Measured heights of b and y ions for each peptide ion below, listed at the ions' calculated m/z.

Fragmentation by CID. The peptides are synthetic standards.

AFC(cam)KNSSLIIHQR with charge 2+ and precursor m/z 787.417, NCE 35
303.178 140 y2
379.143 160 b3
440.236 599 y3
507.238 50 b4
534.301 20 y9²⁺
553.320 699 y4
598.349 180 y10²⁺
621.281 150 b5
666.405 390 y5
678.364 669 y11²⁺
700.361 20 b12²⁺
708.313 100 b6
751.898 110 y12²⁺
779.489 400 y6
795.345 10 b7
866.521 310 y7
908.429 100 b8
953.553 589 y8
1021.514 250 b9
1067.596 999 y9
1134.598 310 b10
1195.691 210 y10
1271.656 200 b11
1355.721 50 y11
1399.715 90 b12

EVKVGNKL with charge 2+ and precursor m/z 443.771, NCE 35
132.102 61 y1
228.644 30 b4²⁺
229.118 61 b2
260.197 76 y2
265.668 30 y5²⁺
329.716 272 y6²⁺
357.213 61 b3
374.240 30 y3
378.224 469 b7²⁺
379.250 999 y7²⁺
431.261 454 y4
456.282 76 b4
513.303 61 b5
530.330 439 y5
627.346 30 b6
658.425 318 y6
755.441 151 b7

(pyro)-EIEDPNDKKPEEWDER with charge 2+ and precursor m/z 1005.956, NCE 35
304.162 80 y2
566.246 10 b5
605.268 40 y4
608.801 50 y9²⁺
666.315 10 y10²⁺
723.336 10 y11²⁺
734.310 50 y5
771.863 999 y12²⁺
795.316 30 b7
796.865 10 b13²⁺
829.376 50 y13²⁺
863.353 10 y6
960.406 549 y7
1051.505 90 b9
1088.501 160 y8
1216.596 200 y9
1277.601 20 b11
1331.623 10 y10
1406.643 20 b12
1707.750 60 b14

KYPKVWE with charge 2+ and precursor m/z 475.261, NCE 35
148.060 13 y1
292.166 189 b2
334.140 95 y2
389.218 27 b3
401.734 149 b6²⁺
411.213 81 y6²⁺
433.208 27 y3
517.313 27 b4
561.303 27 y4
616.382 95 b5
658.356 999 y5
802.461 27 b6
821.419 405 y6

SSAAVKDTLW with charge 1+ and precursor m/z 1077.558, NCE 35
317.146 30 b4
416.214 120 b5
544.309 60 b6
659.336 170 b7
662.351 240 y5
760.384 220 b8
761.419 100 y6
832.456 40 y7
873.468 999 b9
903.493 30 y8

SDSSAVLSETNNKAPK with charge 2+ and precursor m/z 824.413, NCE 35
244.166 80 y2
290.098 20 b3
315.203 90 y3
377.130 40 b4
443.298 30 y4
448.167 110 b5
451.241 10 y8²⁺
494.757 30 y9²⁺
547.236 130 b6
551.299 110 y10²⁺
557.341 40 y5
600.833 150 y11²⁺
636.351 120 y12²⁺
660.320 100 b7
667.315 30 b13²⁺
671.383 150 y6
679.867 200 y13²⁺
702.834 40 b14²⁺
723.383 959 y14²⁺
747.352 70 b8
751.360 60 b15²⁺
772.431 320 y7
780.897 80 y15²⁺
876.395 30 b9
901.474 240 y8
977.442 40 b10
988.506 989 y9
1101.590 999 y10
1200.658 250 y11
1205.528 40 b12
1271.695 10 y12
1333.623 70 b13
1358.727 10 y13
1404.660 569 b14